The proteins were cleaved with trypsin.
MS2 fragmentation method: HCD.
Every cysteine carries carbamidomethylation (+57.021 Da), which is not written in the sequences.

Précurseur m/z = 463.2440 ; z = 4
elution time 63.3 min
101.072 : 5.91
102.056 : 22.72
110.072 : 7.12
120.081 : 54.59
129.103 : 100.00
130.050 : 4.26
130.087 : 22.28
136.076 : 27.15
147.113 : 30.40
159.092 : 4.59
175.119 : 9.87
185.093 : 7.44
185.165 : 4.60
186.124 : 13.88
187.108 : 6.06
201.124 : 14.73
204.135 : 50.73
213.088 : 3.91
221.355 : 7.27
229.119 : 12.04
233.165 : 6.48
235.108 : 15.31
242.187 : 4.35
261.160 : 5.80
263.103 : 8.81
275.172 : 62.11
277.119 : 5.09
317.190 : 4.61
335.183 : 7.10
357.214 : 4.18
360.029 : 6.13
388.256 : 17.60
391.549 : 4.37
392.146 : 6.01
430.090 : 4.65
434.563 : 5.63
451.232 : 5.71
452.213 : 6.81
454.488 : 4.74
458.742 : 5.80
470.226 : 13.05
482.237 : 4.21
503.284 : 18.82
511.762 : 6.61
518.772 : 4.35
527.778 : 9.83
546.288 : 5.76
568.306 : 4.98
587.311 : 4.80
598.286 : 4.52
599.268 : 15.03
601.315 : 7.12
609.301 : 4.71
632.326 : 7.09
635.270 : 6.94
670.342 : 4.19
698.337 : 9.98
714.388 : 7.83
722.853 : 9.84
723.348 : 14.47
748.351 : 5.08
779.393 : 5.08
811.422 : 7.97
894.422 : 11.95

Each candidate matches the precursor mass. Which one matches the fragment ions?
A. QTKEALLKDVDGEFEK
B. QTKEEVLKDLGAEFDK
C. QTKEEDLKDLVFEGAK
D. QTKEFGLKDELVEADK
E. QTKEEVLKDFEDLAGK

E (QTKEEVLKDFEDLAGK). Matched b and y ions by option: 1 for A, 5 for B, 2 for C, 1 for D and 10 for E.

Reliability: near certain
Interpreted peaks: 101.072 -> a1, 102.056 -> Imm-E, 120.081 -> Imm-F, 129.103 -> y1-H2O, 130.087 -> y1-NH3, 147.113 -> y1, 186.124 -> y2-H2O, 187.108 -> y2-NH3, 201.124 -> EV-CO internal, 204.135 -> y2, 213.088 -> b2-NH3, 229.119 -> EV internal, 235.108 -> DF-CO internal, 242.187 -> LK internal, 263.103 -> DF internal, 275.172 -> y3, 277.119 -> FE internal, 357.214 -> LKD internal, 388.256 -> y4, 392.146 -> DFE internal, 458.742 -> parent-H2O^4, 470.226 -> b4-NH3, 503.284 -> y5, 511.762 -> y9^2, 527.778 -> b9-NH3^2, 568.306 -> y10^2, 598.286 -> b5-H2O, 599.268 -> b5-NH3, 601.315 -> b10-NH3^2, 632.326 -> y6, 698.337 -> b6-NH3, 722.853 -> b12-H2O^2, 723.348 -> b12-NH3^2, 779.393 -> y7, 811.422 -> b7-NH3, 894.422 -> y8